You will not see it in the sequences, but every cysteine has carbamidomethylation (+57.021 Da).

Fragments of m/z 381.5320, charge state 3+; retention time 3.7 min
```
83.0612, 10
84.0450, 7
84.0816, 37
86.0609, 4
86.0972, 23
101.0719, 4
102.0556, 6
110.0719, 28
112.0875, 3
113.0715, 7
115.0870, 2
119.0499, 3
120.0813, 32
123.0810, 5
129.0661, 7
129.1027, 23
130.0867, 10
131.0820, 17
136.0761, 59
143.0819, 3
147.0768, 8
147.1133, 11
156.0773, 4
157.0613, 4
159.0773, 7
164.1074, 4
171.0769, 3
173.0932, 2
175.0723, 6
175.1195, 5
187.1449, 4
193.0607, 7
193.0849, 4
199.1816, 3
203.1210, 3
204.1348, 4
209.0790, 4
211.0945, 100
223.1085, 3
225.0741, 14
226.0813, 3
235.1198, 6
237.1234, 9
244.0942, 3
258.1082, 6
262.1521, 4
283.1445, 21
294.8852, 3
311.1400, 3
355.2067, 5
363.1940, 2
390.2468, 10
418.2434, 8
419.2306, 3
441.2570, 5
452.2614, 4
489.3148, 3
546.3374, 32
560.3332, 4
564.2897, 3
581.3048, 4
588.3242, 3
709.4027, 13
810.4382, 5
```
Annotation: {"y1": 147.1133, "y3": 390.2468, "y4": 489.3148, "y5": 546.3374, "y6": 709.4027, "y6(2+)": 355.2067, "y7": 810.4382, "b2": 159.0773, "y1-H2O": 129.1027, "y1-NH3": 130.0867, "a2": 131.0820, "imm(K-NH3)": 84.0816, "imm(R-NH3)": 112.0875, "imm(Y)": 136.0761}
Likeliest peptide: ASSSTYGVSRK
Reliability: firm
PTMs: none | Elemental formula: C47H79N15O18 | Monoisotopic mass: 1141.5728 Da | Error: +1.2 ppm | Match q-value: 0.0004 | From protein: Putative TonB-dependent siderophore receptor (NITMOv2_3447, A0A0K2GG49) | Taxon: Nitrospira moscoviensis | Observed mass: 1141.574 Da | Residues whose order the peaks leave open: A1-S2, S9-R10

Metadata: Derived from Nitrospira moscoviensis. Sample conditions: strain: M-1; genome: NZ_CP011801.1; material: cells; medium: NOB mineral salts medium with nitrite; setting: membrane bioreactor, steady state; extract: membrane protein fraction (DDM solubilised). Protease used: trypsin. The experiment used Q Exactive as its mass spectrometer.